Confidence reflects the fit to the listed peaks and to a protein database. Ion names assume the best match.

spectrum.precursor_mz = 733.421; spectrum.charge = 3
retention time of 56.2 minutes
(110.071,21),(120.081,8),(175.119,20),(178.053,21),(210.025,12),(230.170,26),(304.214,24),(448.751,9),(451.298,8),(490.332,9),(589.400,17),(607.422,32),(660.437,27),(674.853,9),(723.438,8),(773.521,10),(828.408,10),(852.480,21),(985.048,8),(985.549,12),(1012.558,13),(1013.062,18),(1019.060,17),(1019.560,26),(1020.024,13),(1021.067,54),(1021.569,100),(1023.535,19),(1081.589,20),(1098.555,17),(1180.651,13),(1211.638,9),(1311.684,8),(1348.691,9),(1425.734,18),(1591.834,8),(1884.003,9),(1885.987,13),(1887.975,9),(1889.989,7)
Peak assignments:
  175.119 y1 +R
  607.422 y2 +K(tmtpro)
  304.214 y2(2+)
  1081.589 y6
  1180.651 y7 +V
  1311.684 y8 +M
  1425.734 y9 +N
  490.332 b2 +K(tmtpro)G
  589.400 b3 +V
  660.437 b4 +A
  773.521 b5 +I
  1591.834 b12
Proposed peptide: K(tmtpro)GVAINMVTEEDK(tmtpro)R
Probability: 0.75
Close rivals: (tmtpro)-KGVAINMVTEEDK(tmtpro)R - 0.20
Positional isomers that this scan does not fully resolve.
From protein: Eukaryotic initiation factor 4A-I (Eif4a1, P60843); Protein positions: 369-382

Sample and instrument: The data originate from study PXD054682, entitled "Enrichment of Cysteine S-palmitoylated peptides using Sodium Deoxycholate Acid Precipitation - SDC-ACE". The study covers Acyrthosiphon pisum and Mus musculus. Sample details: material: tissue membrane protein fraction (pooled TMT mix of six tissues); tmt channels: kidney, heart, brain, liver, brown adipose tissue, white adipose tissue (2 replicates each), tissue mixture; extract: SDC-ACE enriched de-palmitoylated peptides; method: TMTpro labelling, high pH RP fractionation, Orbitrap Exploris 480, HCD; fraction: high pH fraction 05. Cleaved with trypsin. The peptide ions were fragmented by HCD.